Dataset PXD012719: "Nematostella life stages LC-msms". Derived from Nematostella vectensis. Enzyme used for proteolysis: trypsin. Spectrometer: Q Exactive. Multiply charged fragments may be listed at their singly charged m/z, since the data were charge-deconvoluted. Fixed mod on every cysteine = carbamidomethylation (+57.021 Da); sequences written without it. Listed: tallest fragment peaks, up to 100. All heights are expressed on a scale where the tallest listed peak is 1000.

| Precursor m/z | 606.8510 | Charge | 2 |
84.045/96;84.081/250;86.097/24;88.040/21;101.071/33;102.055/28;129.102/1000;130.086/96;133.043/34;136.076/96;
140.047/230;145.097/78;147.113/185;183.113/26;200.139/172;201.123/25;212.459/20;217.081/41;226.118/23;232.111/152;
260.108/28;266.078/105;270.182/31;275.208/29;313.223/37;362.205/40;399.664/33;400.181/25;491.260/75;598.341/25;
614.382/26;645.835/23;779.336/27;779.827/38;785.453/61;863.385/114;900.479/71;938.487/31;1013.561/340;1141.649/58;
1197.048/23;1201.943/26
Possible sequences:
1. AKLDGNPELKK: 0.99
Calculated monoisotopic mass: 1211.6874 Da | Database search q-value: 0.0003 | Order not fixed by the main ion series: G5-N6, P7-L9
Ion assignments:
y1	147.113
y2	275.208
y5	614.382
y7	785.453
y8	900.479
y9	1013.561
y10	1141.649
b2	200.139
b3	313.223
b9	938.487
y1-H2O	129.102
y1-NH3	130.086
b2-NH3	183.113
prec-NH3 2+	598.341
internal-LDGN	400.181
E-H2O immonium	84.045
K-NH3 immonium	84.081
L/I immonium	86.097
D immonium	88.040
E immonium	102.055